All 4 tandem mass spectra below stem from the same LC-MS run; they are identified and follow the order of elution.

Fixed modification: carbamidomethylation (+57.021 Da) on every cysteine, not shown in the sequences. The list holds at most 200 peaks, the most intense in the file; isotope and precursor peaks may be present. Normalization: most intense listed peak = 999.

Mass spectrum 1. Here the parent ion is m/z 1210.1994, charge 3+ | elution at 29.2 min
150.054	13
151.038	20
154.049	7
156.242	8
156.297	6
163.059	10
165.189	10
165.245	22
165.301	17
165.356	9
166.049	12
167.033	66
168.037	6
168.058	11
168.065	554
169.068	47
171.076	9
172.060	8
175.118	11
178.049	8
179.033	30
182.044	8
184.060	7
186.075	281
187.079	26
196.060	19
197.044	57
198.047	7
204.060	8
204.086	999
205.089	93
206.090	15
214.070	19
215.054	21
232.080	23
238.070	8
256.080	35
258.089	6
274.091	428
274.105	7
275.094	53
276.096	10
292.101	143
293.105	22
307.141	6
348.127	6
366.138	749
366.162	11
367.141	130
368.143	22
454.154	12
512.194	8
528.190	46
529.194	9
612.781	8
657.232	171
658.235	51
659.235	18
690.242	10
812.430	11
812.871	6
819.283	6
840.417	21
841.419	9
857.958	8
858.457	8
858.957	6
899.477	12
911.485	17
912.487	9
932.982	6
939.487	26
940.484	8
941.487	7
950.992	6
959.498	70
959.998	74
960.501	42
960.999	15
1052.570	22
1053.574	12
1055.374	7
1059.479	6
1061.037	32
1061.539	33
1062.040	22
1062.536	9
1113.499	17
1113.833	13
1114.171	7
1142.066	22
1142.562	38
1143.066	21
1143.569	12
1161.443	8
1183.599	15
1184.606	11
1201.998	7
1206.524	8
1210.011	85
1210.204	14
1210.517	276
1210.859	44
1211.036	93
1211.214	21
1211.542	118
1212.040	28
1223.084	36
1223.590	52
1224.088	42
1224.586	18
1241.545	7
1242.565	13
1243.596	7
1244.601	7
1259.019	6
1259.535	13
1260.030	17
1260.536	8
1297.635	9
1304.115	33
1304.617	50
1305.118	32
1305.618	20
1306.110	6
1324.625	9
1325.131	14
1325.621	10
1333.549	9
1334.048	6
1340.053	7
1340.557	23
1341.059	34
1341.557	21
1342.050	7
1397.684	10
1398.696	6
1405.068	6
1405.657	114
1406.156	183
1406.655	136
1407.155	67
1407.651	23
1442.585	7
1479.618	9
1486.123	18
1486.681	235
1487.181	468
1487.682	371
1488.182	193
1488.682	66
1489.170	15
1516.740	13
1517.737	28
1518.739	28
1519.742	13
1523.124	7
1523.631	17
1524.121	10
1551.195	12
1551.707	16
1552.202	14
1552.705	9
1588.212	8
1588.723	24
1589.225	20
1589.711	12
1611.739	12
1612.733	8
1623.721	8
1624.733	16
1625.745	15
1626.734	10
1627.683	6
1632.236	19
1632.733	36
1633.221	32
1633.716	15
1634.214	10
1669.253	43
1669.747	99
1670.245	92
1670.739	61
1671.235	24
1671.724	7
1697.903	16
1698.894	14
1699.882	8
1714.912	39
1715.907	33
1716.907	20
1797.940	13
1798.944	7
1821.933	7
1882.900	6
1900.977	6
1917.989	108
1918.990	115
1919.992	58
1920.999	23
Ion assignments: 840.417 [b9] | 939.487 [b10] | 1052.570 [b11] | 1183.599 [b12] | 812.430 [a9] | 168.065 [HexNAc-2H2O] | 186.075 [HexNAc-H2O] | 204.086 [HexNAc] | 274.091 [NeuAc-H2O] | 292.101 [NeuAc] | 366.138 [HexHexNAc] | 528.190 [Hex2HexNAc] | 657.232 [HexHexNAcNeuAc] | 959.498 [Y1^2] | 1061.037 [Y2^2] | 1142.066 [Y3^2] | 1223.084 [Y4^2] | 1304.115 [Y5^2] | 1714.912 [Y0] | 1917.989 [Y1] | 1210.204 [precursor^3] | 169.068 [HexNAc-2H2O isotope] | 187.079 [HexNAc-H2O isotope] | 205.089 [HexNAc isotope] | 275.094 [NeuAc-H2O isotope] | 276.096 [NeuAc-H2O 2nd isotope] | 293.105 [NeuAc isotope] | 367.141 [HexHexNAc isotope] | 368.143 [HexHexNAc 2nd isotope] | 529.194 [Hex2HexNAc isotope] | 658.235 [HexHexNAcNeuAc isotope] | 659.235 [HexHexNAcNeuAc 2nd isotope] | 841.419 [b9 isotope] | 940.484 [b10 isotope] | 941.487 [b10 2nd isotope] | 959.998 [Y1^2 isotope] | 960.501 [Y1^2 2nd isotope] | 960.999 [Y1^2 3rd isotope] | 1053.574 [b11 isotope] | 1061.539 [Y2^2 isotope] | 1062.040 [Y2^2 2nd isotope] | 1062.536 [Y2^2 3rd isotope] | 1142.562 [Y3^2 isotope] | 1143.066 [Y3^2 2nd isotope] | 1143.569 [Y3^2 3rd isotope] | 1184.606 [b12 isotope] | 1223.590 [Y4^2 isotope] | 1224.088 [Y4^2 2nd isotope] | 1224.586 [Y4^2 3rd isotope] | 1304.617 [Y5^2 isotope] | 1305.118 [Y5^2 2nd isotope] | 1305.618 [Y5^2 3rd isotope] | 1715.907 [Y0 isotope] | 1716.907 [Y0 2nd isotope] | 1918.990 [Y1 isotope] | 1919.992 [Y1 2nd isotope] | 1920.999 [Y1 3rd isotope]
Proposed sequence: LGTSLSSGHVLMN(+1913.68)GTLK, good, 90%
Calculated mass: 3627.5854 Da
Share of listed intensity explained: 54%
Stretches of unproven order: L1-H9, N13-K17

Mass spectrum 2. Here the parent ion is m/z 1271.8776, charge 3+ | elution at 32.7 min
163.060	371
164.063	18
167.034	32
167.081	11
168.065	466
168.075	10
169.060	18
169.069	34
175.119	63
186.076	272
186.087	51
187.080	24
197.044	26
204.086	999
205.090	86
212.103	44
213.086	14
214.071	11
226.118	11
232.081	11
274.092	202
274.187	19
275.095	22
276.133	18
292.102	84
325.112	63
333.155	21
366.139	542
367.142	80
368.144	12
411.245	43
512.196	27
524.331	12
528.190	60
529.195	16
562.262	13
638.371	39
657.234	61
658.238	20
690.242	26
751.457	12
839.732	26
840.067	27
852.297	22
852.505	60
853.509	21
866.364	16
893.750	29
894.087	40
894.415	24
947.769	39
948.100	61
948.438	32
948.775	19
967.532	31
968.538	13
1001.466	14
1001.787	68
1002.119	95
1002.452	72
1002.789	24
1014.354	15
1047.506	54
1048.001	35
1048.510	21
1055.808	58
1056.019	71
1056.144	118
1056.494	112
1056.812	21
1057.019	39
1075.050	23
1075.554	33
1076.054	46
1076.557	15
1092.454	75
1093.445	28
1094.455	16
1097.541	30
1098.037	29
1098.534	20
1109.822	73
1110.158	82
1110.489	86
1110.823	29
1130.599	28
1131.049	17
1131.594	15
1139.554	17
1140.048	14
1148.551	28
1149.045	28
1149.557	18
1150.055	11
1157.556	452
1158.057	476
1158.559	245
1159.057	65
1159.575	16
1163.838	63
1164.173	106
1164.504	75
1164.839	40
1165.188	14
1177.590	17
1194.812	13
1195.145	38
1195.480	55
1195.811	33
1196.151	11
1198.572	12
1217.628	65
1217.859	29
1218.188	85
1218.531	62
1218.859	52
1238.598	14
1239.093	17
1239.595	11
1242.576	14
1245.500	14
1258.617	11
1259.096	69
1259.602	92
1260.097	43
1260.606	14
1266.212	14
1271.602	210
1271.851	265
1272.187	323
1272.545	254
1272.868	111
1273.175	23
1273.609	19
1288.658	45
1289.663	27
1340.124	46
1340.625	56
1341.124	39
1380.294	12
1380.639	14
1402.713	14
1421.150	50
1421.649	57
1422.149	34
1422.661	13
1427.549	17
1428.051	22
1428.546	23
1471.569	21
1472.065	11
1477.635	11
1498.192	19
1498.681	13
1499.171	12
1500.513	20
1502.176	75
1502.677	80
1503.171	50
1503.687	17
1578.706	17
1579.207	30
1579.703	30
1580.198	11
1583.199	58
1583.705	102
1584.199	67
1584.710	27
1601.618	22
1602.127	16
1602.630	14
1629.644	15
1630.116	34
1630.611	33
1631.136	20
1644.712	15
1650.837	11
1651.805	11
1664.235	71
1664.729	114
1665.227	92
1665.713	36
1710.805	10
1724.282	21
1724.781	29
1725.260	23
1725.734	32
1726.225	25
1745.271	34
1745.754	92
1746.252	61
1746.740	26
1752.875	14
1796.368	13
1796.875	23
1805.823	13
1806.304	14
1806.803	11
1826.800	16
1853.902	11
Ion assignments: 175.119 [y1] | 274.187 [y2] | 411.245 [y3] | 524.331 [y4] | 638.371 [y5] | 751.457 [y6] | 852.505 [y7] | 967.532 [y8] | 1130.599 [y9] | 1217.628 [y10] | 1288.658 [y11] | 1402.713 [y12] | 1650.837 [y14] | 186.087 [b2] | 333.155 [b3] | 562.262 [b5] | 168.075 [b2-H2O] | 169.060 [b2-NH3] | 168.065 [HexNAc-2H2O] | 186.076 [HexNAc-H2O] | 204.086 [HexNAc] | 366.139 [HexHexNAc] | 528.190 [Hex2HexNAc] | 839.732 [Y2^3] | 893.750 [Y3^3] | 947.769 [Y4^3] | 1001.787 [Y5^3] | 1056.019 [Y0^2] | 1157.556 [Y1^2] | 1259.096 [Y2^2] | 1340.124 [Y3^2] | 1421.150 [Y4^2] | 1502.176 [Y5^2] | 276.133 [internal-QF] | 169.069 [HexNAc-2H2O isotope] | 187.080 [HexNAc-H2O isotope] | 205.090 [HexNAc isotope] | 367.142 [HexHexNAc isotope] | 368.144 [HexHexNAc 2nd isotope] | 529.195 [Hex2HexNAc isotope] | 840.067 [Y2^3 isotope] | 853.509 [y7 isotope] | 894.087 [Y3^3 isotope] | 894.415 [Y3^3 2nd isotope] | 948.100 [Y4^3 isotope] | 948.438 [Y4^3 2nd isotope] | 948.775 [Y4^3 3rd isotope] | 968.538 [y8 isotope] | 1002.119 [Y5^3 isotope] | 1002.452 [Y5^3 2nd isotope] | 1002.789 [Y5^3 3rd isotope] | 1131.594 [y9 isotope] | 1158.057 [Y1^2 isotope] | 1158.559 [Y1^2 2nd isotope] | 1159.057 [Y1^2 3rd isotope] | 1259.602 [Y2^2 isotope] | 1260.097 [Y2^2 2nd isotope] | 1260.606 [Y2^2 3rd isotope] | 1289.663 [y11 isotope] | 1340.625 [Y3^2 isotope] | 1341.124 [Y3^2 2nd isotope] | 1421.649 [Y4^2 isotope] | 1422.149 [Y4^2 2nd isotope] | 1422.661 [Y4^2 3rd isotope] | 1502.677 [Y5^2 isotope] | 1503.171 [Y5^2 2nd isotope]
Proposed sequence: GQFQTFNASYDTINLHVR with an N-glycan of about 1703 Da, composition not settled, good, 90%

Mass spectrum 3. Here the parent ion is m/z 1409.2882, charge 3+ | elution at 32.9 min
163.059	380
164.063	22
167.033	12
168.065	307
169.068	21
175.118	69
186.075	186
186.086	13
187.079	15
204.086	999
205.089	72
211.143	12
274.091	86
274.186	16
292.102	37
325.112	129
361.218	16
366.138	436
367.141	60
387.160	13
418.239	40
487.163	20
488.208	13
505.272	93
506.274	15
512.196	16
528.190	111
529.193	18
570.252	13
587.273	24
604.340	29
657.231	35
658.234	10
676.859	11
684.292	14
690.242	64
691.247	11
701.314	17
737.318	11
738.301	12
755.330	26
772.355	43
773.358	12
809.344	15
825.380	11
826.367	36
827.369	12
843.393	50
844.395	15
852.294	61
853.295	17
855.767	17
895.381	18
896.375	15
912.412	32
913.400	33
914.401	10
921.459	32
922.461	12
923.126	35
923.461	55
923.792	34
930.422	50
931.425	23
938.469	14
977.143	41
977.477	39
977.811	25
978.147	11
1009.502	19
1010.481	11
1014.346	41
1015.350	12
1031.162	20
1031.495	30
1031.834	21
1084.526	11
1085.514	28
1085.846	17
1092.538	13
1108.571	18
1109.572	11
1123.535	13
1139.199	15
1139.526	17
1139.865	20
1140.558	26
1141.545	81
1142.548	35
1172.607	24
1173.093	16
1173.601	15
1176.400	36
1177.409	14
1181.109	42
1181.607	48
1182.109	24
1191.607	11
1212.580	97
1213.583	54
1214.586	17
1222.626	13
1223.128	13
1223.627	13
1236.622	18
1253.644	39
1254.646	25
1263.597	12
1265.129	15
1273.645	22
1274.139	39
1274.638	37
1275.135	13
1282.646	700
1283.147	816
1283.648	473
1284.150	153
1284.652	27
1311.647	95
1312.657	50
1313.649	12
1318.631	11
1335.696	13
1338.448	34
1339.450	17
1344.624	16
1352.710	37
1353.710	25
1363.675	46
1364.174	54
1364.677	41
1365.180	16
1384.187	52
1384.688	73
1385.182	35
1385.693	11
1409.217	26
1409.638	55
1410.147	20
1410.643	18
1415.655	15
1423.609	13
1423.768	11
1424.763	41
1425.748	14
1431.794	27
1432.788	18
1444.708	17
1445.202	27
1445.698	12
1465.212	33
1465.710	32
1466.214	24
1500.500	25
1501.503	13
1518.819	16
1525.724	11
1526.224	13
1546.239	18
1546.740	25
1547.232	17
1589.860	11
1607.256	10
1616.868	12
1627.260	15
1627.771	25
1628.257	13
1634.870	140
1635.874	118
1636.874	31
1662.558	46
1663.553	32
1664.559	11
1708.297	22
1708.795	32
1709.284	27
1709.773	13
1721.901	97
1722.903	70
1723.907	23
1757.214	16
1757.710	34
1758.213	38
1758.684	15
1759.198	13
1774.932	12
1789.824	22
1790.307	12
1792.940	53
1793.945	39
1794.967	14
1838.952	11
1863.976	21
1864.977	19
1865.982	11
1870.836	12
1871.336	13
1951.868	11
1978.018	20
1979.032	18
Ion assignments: 175.118 [y1] | 274.186 [y2] | 361.218 [y3] | 418.239 [y4] | 505.272 [y5] | 604.340 [y6] | 938.469 [y9] | 1009.502 [y10] | 1108.571 [y11] | 1431.794 [y14] | 1518.819 [y15] | 1774.932 [y18] | 587.273 [b6] | 701.314 [b7] | 772.355 [b8] | 843.393 [b9] | 930.422 [b10] | 1140.558 [b12] | 1253.644 [b13] | 1352.710 [b14] | 570.252 [b6-NH3] | 684.292 [b7-NH3] | 755.330 [b8-NH3] | 826.367 [b9-NH3] | 912.412 [b10-H2O] | 913.400 [b10-NH3] | 1123.535 [b12-NH3] | 1236.622 [b13-NH3] | 1335.696 [b14-NH3] | 168.065 [HexNAc-2H2O] | 186.075 [HexNAc-H2O] | 204.086 [HexNAc] | 366.138 [HexHexNAc] | 528.190 [Hex2HexNAc] | 923.126 [Y2^3] | 977.143 [Y3^3] | 1031.162 [Y4^3] | 1181.109 [Y0^2] | 1282.646 [Y1^2] | 1384.187 [Y2^2] | 1465.212 [Y3^2] | 1546.239 [Y4^2] | 1627.260 [Y5^2] | 186.086 [internal-NA] | 211.143 [internal-PL] | 387.160 [internal-NSNA] | 169.068 [HexNAc-2H2O isotope] | 187.079 [HexNAc-H2O isotope] | 205.089 [HexNAc isotope] | 367.141 [HexHexNAc isotope] | 506.274 [y5 isotope] | 529.193 [Hex2HexNAc isotope] | 773.358 [b8 isotope] | 827.369 [b9-NH3 isotope] | 844.395 [b9 isotope] | 914.401 [b10-NH3 isotope] | 923.461 [Y2^3 isotope] | 923.792 [Y2^3 2nd isotope] | 931.425 [b10 isotope] | 977.477 [Y3^3 isotope] | 977.811 [Y3^3 2nd isotope] | 978.147 [Y3^3 3rd isotope] | 1031.495 [Y4^3 isotope] | 1031.834 [Y4^3 2nd isotope] | 1109.572 [y11 isotope] | 1181.607 [Y0^2 isotope] | 1182.109 [Y0^2 2nd isotope] | 1254.646 [b13 isotope] | 1283.147 [Y1^2 isotope] | 1283.648 [Y1^2 2nd isotope] | 1284.150 [Y1^2 3rd isotope] | 1353.710 [b14 isotope] | 1384.688 [Y2^2 isotope] | 1385.182 [Y2^2 2nd isotope] | 1385.693 [Y2^2 3rd isotope] | 1432.788 [y14 isotope] | 1465.710 [Y3^2 isotope] | 1466.214 [Y3^2 2nd isotope] | 1546.740 [Y4^2 isotope] | 1547.232 [Y4^2 2nd isotope] | 1627.771 [Y5^2 isotope]
Proposed sequence: VTNSNANAASPLIVAGYNVSGSVR with an N-glycan of about 1865 Da, composition not settled, good, 90%

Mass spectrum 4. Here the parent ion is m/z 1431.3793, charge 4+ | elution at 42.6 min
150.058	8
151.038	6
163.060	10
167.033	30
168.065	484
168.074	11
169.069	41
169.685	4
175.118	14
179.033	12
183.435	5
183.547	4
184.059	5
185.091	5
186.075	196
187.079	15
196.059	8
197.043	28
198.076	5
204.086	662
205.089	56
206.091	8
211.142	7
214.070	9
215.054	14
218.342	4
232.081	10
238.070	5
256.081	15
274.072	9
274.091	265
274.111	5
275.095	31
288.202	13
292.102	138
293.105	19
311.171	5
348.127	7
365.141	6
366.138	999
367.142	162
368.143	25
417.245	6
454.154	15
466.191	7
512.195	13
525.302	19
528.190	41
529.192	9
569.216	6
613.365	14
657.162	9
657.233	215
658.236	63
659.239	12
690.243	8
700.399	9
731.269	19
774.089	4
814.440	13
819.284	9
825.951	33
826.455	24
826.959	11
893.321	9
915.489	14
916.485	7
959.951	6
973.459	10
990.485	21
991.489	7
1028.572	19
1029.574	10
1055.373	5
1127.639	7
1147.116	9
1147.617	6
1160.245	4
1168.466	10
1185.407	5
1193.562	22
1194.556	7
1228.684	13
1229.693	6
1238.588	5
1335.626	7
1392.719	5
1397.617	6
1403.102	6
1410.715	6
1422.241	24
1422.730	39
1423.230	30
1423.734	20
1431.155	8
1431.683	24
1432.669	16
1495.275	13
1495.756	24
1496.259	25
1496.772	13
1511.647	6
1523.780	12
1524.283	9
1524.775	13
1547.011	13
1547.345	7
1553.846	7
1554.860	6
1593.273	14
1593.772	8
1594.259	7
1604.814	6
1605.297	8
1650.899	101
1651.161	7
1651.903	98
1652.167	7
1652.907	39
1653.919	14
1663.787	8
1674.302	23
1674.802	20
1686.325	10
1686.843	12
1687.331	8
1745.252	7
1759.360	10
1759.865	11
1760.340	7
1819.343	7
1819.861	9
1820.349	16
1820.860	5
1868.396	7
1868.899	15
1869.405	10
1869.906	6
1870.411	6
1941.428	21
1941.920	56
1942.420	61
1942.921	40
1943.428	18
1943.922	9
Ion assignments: 175.118 [y1] | 288.202 [y2] | 613.365 [y5] | 814.440 [y7] | 915.489 [y8] | 1028.572 [y9] | 1228.684 [y11] | 1650.899 [y15] | 825.951 [y15^2] | 990.485 [b9] | 168.065 [HexNAc-2H2O] | 186.075 [HexNAc-H2O] | 204.086 [HexNAc] | 274.091 [NeuAc-H2O] | 292.102 [NeuAc] | 366.138 [HexHexNAc] | 512.195 [HexHexNAcFuc] | 528.190 [Hex2HexNAc] | 657.233 [HexHexNAcNeuAc] | 1422.241 [Y1^2] | 1523.780 [Y2^2] | 185.091 [internal-SP] | 211.142 [internal-PI] | 311.171 [internal-NVP] | 525.302 [internal-PITNV] | 169.069 [HexNAc-2H2O isotope] | 187.079 [HexNAc-H2O isotope] | 205.089 [HexNAc isotope] | 206.091 [HexNAc 2nd isotope] | 275.095 [NeuAc-H2O isotope] | 293.105 [NeuAc isotope] | 367.142 [HexHexNAc isotope] | 368.143 [HexHexNAc 2nd isotope] | 529.192 [Hex2HexNAc isotope] | 658.236 [HexHexNAcNeuAc isotope] | 659.239 [HexHexNAcNeuAc 2nd isotope] | 826.455 [y15^2 isotope] | 826.959 [y15^2 2nd isotope] | 916.485 [y8 isotope] | 991.489 [b9 isotope] | 1029.574 [y9 isotope] | 1229.693 [y11 isotope] | 1524.283 [Y2^2 isotope] | 1524.775 [Y2^2 2nd isotope] | 1651.903 [y15 isotope] | 1652.907 [y15 2nd isotope] | 1653.919 [y15 3rd isotope]
Proposed sequence: SN(+3081.09)YTPITNVPPEVTVLTNSPVELR via the M+1 peak, good, 90%
Calculated mass: 5720.4754 Da
Share of listed intensity explained: 78%
Stretches of unproven order: S1-V9, P10-V13, T14-V15, N18-S19, P20-E22

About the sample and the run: Digest: trypsin. Dissociation method: HCD.